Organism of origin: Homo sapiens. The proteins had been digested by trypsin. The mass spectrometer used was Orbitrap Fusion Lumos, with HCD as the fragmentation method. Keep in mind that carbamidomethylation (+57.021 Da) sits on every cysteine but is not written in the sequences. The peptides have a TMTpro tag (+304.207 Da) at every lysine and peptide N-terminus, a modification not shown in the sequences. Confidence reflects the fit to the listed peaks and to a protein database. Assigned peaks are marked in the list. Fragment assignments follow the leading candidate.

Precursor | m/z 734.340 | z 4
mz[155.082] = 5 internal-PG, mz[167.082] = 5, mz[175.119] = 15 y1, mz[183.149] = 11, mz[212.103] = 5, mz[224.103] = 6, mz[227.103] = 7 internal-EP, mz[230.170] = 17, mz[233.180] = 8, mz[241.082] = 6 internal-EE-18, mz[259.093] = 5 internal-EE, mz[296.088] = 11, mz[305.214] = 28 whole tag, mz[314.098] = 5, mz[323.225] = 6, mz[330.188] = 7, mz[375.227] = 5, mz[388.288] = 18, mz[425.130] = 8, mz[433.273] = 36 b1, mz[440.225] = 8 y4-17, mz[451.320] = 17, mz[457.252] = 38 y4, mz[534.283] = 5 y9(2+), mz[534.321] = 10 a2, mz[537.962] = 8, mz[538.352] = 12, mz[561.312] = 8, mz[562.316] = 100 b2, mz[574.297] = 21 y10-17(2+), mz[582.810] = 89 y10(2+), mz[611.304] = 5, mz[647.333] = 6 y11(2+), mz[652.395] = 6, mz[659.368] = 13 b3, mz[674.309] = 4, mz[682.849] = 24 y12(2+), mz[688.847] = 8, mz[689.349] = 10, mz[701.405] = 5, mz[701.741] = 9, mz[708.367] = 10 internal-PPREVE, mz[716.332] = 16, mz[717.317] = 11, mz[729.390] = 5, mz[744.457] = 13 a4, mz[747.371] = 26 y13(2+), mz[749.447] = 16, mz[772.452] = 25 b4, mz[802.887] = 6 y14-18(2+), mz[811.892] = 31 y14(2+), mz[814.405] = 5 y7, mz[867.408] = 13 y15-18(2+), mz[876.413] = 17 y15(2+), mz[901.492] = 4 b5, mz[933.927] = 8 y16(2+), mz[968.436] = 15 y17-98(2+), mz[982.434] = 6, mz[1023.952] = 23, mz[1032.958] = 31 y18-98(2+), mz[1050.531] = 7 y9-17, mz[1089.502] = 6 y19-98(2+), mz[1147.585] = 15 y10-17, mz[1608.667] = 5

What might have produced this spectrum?
QEPIES(ph)DEEEAEPPREVEPGQR
Est. probability: 0.99